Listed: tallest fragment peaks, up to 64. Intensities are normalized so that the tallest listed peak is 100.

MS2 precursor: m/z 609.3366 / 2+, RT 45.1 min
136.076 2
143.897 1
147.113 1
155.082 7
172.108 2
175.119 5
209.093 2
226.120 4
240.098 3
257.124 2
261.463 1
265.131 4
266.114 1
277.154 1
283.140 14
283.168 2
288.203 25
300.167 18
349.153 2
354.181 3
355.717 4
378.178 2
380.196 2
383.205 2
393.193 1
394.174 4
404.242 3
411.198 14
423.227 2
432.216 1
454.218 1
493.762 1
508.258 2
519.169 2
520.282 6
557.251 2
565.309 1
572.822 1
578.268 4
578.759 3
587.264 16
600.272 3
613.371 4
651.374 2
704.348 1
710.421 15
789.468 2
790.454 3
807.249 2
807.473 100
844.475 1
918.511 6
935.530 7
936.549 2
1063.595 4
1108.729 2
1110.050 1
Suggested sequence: GPQQPPPLDLR (0.99)
Molecular formula: C54H88N16O16; Precursor mass error: +1.8 ppm; Measured neutral mass: 1216.659 Da
Explained peaks: {"b2": 155.082, "y1": 175.119, "int PQ": 226.120, "int QQ": 257.124, "b3-H2O": 265.131, "b3-NH3": 266.114, "b3": 283.140, "y2": 288.203, "int PQQ": 354.181, "y6++": 355.717, "a4": 383.205, "b4-H2O": 393.193, "b4-NH3": 394.174, "y7++": 404.242, "b4": 411.198, "int PPLD": 423.227, "b5": 508.258, "y5": 613.371, "y6": 710.421, "y7-H2O": 789.468, "y7-NH3": 790.454, "y7": 807.473, "y8-NH3": 918.511, "y8": 935.530, "y9": 1063.595}

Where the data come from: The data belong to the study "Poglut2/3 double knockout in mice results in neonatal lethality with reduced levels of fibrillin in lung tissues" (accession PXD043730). Biological source: Mus musculus. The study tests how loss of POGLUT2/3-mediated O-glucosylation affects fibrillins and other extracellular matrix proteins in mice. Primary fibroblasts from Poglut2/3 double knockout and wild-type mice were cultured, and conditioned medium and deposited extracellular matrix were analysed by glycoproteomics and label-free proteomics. The proteins underwent trypsin digestion. Spectra were acquired by HCD fragmentation; the instrument was Q Exactive.